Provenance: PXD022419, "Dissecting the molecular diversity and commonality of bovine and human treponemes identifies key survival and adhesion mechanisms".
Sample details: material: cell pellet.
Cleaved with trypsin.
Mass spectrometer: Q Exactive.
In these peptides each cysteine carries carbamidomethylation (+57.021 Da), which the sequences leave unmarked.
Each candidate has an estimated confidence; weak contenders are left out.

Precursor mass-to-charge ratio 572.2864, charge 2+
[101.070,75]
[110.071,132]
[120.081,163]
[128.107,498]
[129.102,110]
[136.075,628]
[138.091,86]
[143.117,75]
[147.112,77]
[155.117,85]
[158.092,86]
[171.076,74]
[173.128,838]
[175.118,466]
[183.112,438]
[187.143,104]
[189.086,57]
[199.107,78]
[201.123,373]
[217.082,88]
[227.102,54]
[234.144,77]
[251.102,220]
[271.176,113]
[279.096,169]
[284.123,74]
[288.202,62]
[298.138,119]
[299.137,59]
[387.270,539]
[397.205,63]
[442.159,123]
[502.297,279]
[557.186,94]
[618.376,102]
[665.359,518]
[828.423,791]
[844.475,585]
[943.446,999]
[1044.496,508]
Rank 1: VTDYYDVIR (prob. 99%)
Modifications: none
Chemical formula: C52H78N12O17
Error: -2.2 ppm
Matched intensity: 74%
Bonds covered: 8 of 8
Source protein: CRISPR-associated endoribonuclease cas2 (HMPREF9195_01713, A0AA87NQI4)
Residues: 55-63
Residues whose order the peaks leave open: none
Fragment ions:
943.446 → y7
173.128 → a2
828.423 → y6
136.075 → imm(Y)
387.270 → y3
665.359 → y5
1044.496 → y8
175.118 → y1
183.112 → b2-H2O
201.123 → b2
502.297 → y4
251.102 → int DY-CO
279.096 → int DY
442.159 → int DYY
298.138 → b3-H2O
271.176 → y2-NH3
557.186 → int DYYD
217.082 → int TD
158.092 → y1-NH3
288.202 → y2
189.086 → int TD-CO